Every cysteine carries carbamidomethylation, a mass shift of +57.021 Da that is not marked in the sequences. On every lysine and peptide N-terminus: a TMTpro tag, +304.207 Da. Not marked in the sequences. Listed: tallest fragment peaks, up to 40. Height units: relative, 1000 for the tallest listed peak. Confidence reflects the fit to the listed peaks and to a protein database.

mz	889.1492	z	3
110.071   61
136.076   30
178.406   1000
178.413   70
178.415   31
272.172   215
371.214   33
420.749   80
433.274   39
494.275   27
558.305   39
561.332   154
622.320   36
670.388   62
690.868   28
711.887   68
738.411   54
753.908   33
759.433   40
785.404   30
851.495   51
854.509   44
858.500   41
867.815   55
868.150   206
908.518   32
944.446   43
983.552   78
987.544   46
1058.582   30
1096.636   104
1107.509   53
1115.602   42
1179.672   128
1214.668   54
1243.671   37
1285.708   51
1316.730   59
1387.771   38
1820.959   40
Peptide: GAQPTVEAGVAHM(+15.99)IEALGVLEPR
Confidence: 0.99
Modifications: oxidation on M13
Molecular formula: C110[13C]7H194N30[15N]2O36S
Theoretical neutral mass: 2664.4230 Da
Bonds covered: 15 of 22
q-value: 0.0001
Observed mass: 2664.426 Da
Order not shown by the fragments: G1-A2, P4-T5, A16-L17, G18-E21, P22-R23
Peak annotations:
mz,ion
272.172,y2
670.388,y6
854.509,y8
983.552,y9
1096.636,y10
1243.671,y11
690.868,y12^2
433.274,b2
561.332,b3
759.433,b5
858.500,b6
987.544,b7
1058.582,b8
1115.602,b9
1214.668,b10
1285.708,b11
711.887,b12^2
785.404,b13^2
1179.672,y11-CH4SO
1316.730,y12-CH4SO
1387.771,y13-CH4SO
867.815,precursor-CH4SO^3
110.071,immonium H

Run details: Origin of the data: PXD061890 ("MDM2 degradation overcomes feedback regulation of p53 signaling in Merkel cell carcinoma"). Sample origin: Homo sapiens. Digest: trypsin. These are HCD spectra acquired on Orbitrap Fusion Lumos.